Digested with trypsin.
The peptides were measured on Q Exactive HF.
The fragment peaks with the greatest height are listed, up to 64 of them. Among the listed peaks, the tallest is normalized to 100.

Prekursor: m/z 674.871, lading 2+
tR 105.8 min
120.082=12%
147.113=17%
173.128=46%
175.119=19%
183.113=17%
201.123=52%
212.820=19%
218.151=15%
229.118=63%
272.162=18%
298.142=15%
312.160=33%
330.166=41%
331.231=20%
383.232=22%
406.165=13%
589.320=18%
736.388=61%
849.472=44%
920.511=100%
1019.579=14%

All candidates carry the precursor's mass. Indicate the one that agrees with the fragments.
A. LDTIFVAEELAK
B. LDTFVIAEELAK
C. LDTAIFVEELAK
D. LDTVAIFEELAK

The answer is D. The counts of b and y ions that match are 7 for A, 7 for B, 7 for C and 10 for D.

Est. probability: 99%
Fragment assignments: 147.113 -> y1, 218.151 -> y2, 331.231 -> y3, 589.320 -> y5, 736.388 -> y6, 849.472 -> y7, 920.511 -> y8, 1019.579 -> y9, 229.118 -> b2, 330.166 -> b3, 201.123 -> a2, 272.162 -> TVA internal, 120.082 -> immonium F